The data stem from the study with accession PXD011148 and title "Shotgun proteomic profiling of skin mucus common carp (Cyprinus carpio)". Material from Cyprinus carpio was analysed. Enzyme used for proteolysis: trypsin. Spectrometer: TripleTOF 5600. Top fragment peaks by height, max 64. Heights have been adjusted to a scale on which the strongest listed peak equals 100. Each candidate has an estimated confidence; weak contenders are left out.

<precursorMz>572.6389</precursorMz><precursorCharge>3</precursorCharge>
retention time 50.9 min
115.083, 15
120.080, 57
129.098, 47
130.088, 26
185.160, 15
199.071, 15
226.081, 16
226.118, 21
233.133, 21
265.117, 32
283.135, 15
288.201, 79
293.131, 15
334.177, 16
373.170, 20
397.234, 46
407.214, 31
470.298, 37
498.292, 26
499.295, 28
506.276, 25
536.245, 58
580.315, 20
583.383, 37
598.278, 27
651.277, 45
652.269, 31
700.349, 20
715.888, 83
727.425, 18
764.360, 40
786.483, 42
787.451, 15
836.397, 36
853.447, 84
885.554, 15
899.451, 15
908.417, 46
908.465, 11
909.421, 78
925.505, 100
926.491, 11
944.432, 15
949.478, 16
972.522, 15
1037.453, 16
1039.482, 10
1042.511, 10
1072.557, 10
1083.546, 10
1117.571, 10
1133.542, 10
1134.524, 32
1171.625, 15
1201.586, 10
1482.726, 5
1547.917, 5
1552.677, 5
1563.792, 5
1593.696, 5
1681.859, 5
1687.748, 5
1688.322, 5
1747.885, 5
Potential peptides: {"IKDLLPQGSIDEMTR": "99%"}
Theoretical neutral mass: 1714.8924 Da
Annotation: y3 (407.214); b4 (470.298); y4 (536.245); b5 (583.383); y5 (651.277); y6 (764.360); y8 (908.417); y10 (1133.542)